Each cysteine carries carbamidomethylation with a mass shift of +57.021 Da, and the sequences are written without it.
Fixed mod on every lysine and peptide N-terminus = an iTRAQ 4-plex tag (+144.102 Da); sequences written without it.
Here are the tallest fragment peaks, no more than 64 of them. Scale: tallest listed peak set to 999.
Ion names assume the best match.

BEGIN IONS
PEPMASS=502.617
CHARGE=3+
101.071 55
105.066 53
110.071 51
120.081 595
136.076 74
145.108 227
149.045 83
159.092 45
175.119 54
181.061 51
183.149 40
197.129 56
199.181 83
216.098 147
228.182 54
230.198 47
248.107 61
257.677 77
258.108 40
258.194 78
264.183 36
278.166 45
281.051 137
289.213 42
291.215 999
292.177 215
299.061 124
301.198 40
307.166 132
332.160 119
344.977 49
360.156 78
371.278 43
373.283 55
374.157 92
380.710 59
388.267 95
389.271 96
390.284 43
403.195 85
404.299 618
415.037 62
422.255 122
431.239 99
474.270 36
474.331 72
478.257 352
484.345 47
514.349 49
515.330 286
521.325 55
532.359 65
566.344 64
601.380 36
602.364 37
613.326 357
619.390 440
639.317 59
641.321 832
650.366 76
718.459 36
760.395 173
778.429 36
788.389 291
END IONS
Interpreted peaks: 101.07 imm(Q), 120.08 imm(F), 136.08 imm(Y), 145.11 cleaved tag, 159.09 imm(W), 216.10 internal SQ, 264.18 a1, 291.22 y1, 292.18 b1, 404.30 y2, 478.26 b2, 514.35 y3-H2O, 515.33 y3-NH3, 532.36 y3, 601.38 y4-H2O, 602.36 y4-NH3, 613.33 a3, 619.39 y4, 641.32 b3, 718.46 y5, 760.40 a4, 788.39 b4
Putative peptide: FWYFVSQLK (secure, 99%)
Elemental formula: C71[13C]6H108N14[15N]2O15
Monoisotopic mass: 1504.8322 Da
Species: Mus musculus
Precursor neutral mass: 1504.829 Da
Order taken from the database: none

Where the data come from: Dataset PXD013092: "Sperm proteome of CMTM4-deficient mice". The material is from Mus musculus. Protein digestion was performed with trypsin. Which instrument? Q Exactive.